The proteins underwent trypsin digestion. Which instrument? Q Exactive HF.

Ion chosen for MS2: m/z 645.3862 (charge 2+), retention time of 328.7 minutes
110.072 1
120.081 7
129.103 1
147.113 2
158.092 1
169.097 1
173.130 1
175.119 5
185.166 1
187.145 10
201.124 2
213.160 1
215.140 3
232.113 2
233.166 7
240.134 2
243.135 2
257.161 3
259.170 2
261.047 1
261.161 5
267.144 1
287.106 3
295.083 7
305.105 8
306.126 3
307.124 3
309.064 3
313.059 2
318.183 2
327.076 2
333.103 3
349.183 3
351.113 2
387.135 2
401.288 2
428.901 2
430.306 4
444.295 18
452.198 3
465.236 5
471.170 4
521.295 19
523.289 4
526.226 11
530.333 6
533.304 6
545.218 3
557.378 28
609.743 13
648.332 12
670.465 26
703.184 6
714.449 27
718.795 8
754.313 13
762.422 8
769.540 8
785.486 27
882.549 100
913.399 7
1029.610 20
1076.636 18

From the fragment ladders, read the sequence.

The neutral mass of the precursor (m/z 645.3862, 2+) is 1288.758 Da.

y ions in order from the C-terminus, measured from water plus a proton (19.018):
y1 175.119: +156.101 = R
y3 401.288: +226.169 = a gap consistent with L/I + L/I
y4 530.333: +129.045 = E
y6 714.449: +184.116 = tentatively A + L/I, order unknown
y7 785.486: +71.037 = A
y8 882.549: +97.063 = P
y9 1029.610: +147.061 = F
From the last y ion to the intact peptide (MH+): 260.16 = tentatively F + L/I, order unknown

From these steps alone: (260.16 Da)FPA(184.116 Da)E(226.169 Da)R.

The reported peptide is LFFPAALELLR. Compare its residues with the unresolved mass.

Gap 260.16 -> LF (260.152)
Gap 184.116 -> AL (184.121)
Gap 226.169 -> LL (226.168)
The peptide's calculated mass is 1288.754 Da.

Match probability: 99%
Peak assignments:
175.119 → y1+ +R
401.288 → y3+ +LL
530.333 → y4+ +E
714.449 → y6+ +AL
785.486 → y7+ +A
882.549 → y8+ +P
1029.610 → y9+ +F
261.161 → b2+ +LF
158.092 → y1-NH3+
233.166 → a2+
169.097 → PA internal
215.140 → LE-CO internal
240.134 → PAA internal
243.135 → LE internal
120.081 → imm. F